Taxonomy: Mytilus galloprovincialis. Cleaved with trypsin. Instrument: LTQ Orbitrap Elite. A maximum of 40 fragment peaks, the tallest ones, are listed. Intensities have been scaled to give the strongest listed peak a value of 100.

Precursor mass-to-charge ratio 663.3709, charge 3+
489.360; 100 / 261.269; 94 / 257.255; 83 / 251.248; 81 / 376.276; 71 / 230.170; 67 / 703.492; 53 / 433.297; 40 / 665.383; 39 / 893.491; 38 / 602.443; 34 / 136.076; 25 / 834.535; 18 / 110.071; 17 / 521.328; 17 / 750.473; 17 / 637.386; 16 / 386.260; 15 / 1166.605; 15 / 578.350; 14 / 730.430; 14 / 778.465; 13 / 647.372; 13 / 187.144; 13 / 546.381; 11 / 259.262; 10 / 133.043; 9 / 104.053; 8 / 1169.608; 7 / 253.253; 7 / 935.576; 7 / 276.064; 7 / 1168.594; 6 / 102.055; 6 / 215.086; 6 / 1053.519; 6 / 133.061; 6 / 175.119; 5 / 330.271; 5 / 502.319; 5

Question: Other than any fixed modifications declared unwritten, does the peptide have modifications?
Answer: Yes, this peptide has a TMT 6/10/11-plex tag on K2, carbamidomethylation on C7 and a TMT 6/10/11-plex tag on K13.

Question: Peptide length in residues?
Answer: It contains 13 residues.

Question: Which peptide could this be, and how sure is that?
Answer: YK[TMT6plex]GSIDC[Carbamidomethyl]TMTIIK[TMT6plex]
Chance of being right: 99%

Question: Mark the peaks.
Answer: y1 376.276 | y2 489.360 | y3 602.443 | y4 703.492 | y5 834.535 | y6 935.576 | b2 521.328 | b3 578.350 | b4 665.383 | b5 778.465 | b6 893.491 | b7 1053.519 | b4-H2O 647.372 | a4 637.386 | a5 750.473 | int DC[Carbamidomethyl] 276.064 | int K[TMT6plex]GS 502.319 | immonium M 104.053 | immonium C(cam) 133.043 | immonium Y 136.076 | cleaved tag 230.170

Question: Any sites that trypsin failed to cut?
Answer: The count is 1, after K2.

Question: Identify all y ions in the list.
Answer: y1, y2, y3, y4, y5 and y6.